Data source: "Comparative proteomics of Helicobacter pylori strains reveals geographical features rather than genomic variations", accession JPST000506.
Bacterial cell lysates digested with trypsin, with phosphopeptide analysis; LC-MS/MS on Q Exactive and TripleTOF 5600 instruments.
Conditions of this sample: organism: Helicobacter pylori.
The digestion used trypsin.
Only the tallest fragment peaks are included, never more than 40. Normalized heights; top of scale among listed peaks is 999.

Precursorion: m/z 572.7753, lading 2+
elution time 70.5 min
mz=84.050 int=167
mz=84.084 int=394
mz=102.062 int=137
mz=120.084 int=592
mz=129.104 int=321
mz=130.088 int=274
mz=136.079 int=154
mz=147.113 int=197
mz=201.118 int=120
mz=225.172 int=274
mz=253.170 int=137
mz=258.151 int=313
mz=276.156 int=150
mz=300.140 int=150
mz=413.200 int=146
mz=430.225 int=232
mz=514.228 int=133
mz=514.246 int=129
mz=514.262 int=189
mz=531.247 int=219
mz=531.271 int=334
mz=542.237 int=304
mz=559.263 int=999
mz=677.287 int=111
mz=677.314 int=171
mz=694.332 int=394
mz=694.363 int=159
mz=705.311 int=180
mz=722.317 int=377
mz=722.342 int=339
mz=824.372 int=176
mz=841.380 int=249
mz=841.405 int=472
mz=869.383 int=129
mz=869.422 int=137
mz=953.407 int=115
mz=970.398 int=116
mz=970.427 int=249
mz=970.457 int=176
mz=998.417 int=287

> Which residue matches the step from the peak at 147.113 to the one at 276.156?
The residue mass of glutamate (E) is 129.043, which matches the gap of 129.043.

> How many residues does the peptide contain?
A total of 8 residues.

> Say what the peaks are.
y1 +K 147.113 | y2 +E 276.156 | b3 +RLC[Carbamidomethyl] 430.225 | b4 +E 559.263 | b5 +Y 722.317 | b6 +F 869.383 | y1-NH3 130.088 | y7-H2O 970.427 | b2-NH3 253.170 | b3-NH3 413.200 | b4-NH3 542.237 | b5-NH3 705.311 | a4 531.271 | a5 694.332 | a6 841.405 | imm. Y 136.079

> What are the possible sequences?
1. RLC[Carbamidomethyl]EYFEK [98%]

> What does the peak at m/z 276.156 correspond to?
Peak m/z 276.156 -> y2: the last 2 residues (EK), charge 1+.